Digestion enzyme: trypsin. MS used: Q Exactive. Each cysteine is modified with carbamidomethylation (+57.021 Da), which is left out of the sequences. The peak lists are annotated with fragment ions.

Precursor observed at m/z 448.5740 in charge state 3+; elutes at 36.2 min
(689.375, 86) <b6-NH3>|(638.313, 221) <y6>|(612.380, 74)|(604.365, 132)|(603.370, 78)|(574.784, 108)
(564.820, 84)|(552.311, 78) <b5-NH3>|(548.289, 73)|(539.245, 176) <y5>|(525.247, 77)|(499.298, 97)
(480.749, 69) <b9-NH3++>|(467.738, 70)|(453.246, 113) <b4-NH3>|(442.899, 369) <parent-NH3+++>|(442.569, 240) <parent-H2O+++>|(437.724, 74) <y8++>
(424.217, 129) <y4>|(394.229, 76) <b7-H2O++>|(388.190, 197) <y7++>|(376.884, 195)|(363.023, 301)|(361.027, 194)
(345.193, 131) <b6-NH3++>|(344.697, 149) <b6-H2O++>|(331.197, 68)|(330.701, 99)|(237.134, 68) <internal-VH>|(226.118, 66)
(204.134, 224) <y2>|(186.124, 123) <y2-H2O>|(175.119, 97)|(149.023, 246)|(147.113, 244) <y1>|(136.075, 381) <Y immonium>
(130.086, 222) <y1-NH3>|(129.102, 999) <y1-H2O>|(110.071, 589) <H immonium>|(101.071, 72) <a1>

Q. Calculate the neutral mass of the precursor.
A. In daltons, 1342.700, from (m/z − 1.00728) × 3.

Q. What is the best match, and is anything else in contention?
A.
#1 QNKVVHVN(+0.98)GYGK: almost certain

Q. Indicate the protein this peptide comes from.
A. Dihydrolipoyl dehydrogenase, mitochondrial (DLD, P09622, Homo sapiens), residues 144 to 155.